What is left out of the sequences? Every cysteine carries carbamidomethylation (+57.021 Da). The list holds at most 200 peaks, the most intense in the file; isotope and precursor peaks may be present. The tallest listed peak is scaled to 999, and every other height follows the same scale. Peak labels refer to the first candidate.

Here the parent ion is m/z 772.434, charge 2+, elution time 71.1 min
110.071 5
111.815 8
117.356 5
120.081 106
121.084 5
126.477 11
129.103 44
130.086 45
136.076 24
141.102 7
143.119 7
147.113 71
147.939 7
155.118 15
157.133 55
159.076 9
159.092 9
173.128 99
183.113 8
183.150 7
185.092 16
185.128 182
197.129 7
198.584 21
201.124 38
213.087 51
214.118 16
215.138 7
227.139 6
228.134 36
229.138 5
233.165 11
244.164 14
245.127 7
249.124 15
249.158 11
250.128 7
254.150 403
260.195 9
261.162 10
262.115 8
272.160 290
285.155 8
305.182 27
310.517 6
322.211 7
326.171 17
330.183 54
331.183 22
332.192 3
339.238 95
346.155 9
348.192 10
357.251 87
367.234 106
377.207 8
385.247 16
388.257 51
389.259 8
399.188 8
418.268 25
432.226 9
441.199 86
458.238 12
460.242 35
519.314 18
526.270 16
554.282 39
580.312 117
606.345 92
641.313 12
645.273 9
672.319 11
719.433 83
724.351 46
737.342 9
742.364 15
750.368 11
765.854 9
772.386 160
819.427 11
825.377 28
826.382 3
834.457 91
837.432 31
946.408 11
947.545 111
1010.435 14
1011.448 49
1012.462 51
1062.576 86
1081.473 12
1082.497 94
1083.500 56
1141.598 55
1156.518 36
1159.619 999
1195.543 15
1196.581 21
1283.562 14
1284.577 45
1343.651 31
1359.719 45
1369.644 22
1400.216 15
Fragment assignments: y1 +K 147.11 | y3 +GT 305.18 | y4 +I 418.27 | y5 +T 519.31 | y6 +S 606.35 | y7 +I 719.43 | y8 +D 834.46 | y9 +I 947.55 | y10 +D 1062.58 | y11 +P 1159.62 | y11++ 580.31 | y13 +SI 1359.72 | b2 +IA 185.13 | b3 +S 272.16 | b4 +I 385.25 | y1-H2O 129.10 | y1-NH3 130.09 | y11-H2O 1141.60 | b3-H2O 254.15 | b4-H2O 367.23 | a2 157.13 | a3 244.16 | a4 357.25 | int. AS 159.08 | int. SI-CO 173.13 | int. SI-H2O 183.11 | int. PD-CO 185.09 | int. TI-H2O 197.13 | int. SI 201.12 | int. PD 213.09 | int. TI 215.14 | int. IPD 326.17 | int. PDID 441.20 | int. PDIDI 554.28 | int. PDIDIS 641.31
First choice: IASIPDIDISTIGTK
Confidence in the match: 99%
PTMs: none; Molecular formula: C68H118N16O24; Protein's organism: Sordaria macrospora; Order taken from the database: I1-A2, G13-T14

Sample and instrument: Sampled organism(s): Sordaria macrospora. Sample details: strain: R19027 (wild type); genotype: wild type; genome: PRJNA391581; material: mycelium; time: 7 days; medium: BMM liquid medium; method: trypsin digestion, pH 8. Proteins were proteolysed with trypsin.